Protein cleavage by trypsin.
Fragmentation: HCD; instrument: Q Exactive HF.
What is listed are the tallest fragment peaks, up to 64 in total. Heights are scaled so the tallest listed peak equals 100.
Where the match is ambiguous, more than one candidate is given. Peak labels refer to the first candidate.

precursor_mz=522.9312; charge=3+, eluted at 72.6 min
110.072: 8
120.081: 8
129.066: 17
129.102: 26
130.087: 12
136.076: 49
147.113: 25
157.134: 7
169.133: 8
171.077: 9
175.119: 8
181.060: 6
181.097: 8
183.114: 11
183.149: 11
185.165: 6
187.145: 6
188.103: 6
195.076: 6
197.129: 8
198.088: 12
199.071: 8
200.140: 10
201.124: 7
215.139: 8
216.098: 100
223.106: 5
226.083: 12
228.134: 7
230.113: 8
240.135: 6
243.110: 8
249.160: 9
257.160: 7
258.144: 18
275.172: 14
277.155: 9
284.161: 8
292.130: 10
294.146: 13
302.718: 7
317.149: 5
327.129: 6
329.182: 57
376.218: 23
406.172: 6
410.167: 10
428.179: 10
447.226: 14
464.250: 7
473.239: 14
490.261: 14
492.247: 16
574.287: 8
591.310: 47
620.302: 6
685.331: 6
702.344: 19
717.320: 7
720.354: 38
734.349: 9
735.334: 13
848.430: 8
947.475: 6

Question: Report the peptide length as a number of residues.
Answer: Its length is 13 residues.

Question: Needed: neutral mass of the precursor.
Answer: In daltons, 1565.772, from (m/z − 1.00728) × 3.

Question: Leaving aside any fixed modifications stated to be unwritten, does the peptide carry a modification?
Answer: Modifications to report: none.

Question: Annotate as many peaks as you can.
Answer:
mz,ion
129.102,y1-H2O
130.087,y1-NH3
136.076,immonium Y
147.113,y1
188.103,a2
198.088,b2-H2O
199.071,b2-NH3
200.140,int(NL-CO)
216.098,b2
228.134,int(NL)
230.113,int(TQ)
243.110,int(QN)
249.160,int(LY-CO)
257.160,y2-H2O
258.144,y2-NH3
275.172,y2
277.155,int(LY)
292.130,int(YQ)
317.149,int(TNT)
329.182,b3
376.218,y3
406.172,int(YQN)
464.250,a4
473.239,y4-NH3
490.261,y4
492.247,b4
574.287,y5-NH3
591.310,y5
620.302,b5
702.344,y6-H2O
717.320,b6-NH3
720.354,y6
734.349,b6
947.475,y8

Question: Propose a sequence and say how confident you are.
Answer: TNLYQNLETNTQK (confidence 0.99)